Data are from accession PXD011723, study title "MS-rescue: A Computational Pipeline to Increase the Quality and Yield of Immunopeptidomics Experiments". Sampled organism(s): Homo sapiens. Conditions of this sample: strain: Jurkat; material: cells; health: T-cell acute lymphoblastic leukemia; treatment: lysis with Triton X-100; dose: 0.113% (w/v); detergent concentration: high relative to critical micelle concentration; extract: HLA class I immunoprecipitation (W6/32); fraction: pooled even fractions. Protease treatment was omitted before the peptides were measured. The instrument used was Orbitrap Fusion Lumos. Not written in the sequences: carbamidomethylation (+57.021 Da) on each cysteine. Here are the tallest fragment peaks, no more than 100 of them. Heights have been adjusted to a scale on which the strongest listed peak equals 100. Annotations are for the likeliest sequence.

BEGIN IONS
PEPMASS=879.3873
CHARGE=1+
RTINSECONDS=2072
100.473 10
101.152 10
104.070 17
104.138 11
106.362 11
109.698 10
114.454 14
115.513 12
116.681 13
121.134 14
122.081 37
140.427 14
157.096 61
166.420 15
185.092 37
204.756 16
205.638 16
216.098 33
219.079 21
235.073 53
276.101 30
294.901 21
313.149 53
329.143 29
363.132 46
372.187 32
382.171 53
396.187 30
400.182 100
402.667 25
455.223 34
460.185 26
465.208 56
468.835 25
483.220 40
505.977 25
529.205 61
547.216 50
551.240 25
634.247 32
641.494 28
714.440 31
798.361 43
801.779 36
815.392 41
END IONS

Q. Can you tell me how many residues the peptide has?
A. Length: 9 residues.

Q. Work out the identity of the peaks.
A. 185.092 -> b2, 329.143 -> b4, 400.182 -> b5, 547.216 -> b6, 634.247 -> b7, 382.171 -> b5-H2O, 483.220 -> b6-CH4SO, 529.205 -> b6-H2O, 157.096 -> a2, 372.187 -> a5, 216.098 -> internal SGA, 276.101 -> internal GAM(ox), 313.149 -> internal PSGA, 363.132 -> internal SGAM(ox), 460.185 -> internal PSGAM(ox)

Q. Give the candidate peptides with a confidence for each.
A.
- SPSGAM(ox)SNL (99%)